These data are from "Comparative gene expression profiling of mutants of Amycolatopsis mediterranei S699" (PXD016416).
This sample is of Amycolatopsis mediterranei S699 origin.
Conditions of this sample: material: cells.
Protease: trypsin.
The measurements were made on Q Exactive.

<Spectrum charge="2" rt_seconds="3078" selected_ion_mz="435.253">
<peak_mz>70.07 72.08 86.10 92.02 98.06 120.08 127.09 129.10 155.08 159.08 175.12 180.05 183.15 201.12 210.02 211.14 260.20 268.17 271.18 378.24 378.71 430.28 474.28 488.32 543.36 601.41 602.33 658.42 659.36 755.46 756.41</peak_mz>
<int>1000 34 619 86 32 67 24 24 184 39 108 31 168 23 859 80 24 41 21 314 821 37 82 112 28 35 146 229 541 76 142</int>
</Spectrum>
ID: LPGGAWLR [near certain]
Modified residues: none; Formula: C41H64N12O9; Monoisotopic mass: 868.4919 Da; Intensity explained: 66%; Backbone bonds with an ion: 5 of 7; Precursor neutral mass: 868.491 Da; Order not fixed by the main ion series: G4-A5, W6-L7
Identified fragments: {"y1": 175.12, "y3": 474.28, "y5": 602.33, "y6": 659.36, "y7": 756.41, "y7^2+": 378.71, "b2": 211.14, "b3": 268.17, "y2-NH3": 271.18, "a2": 183.15, "PG-CO internal": 127.09, "PG internal": 155.08, "immonium P": 70.07, "immonium L/I": 86.10}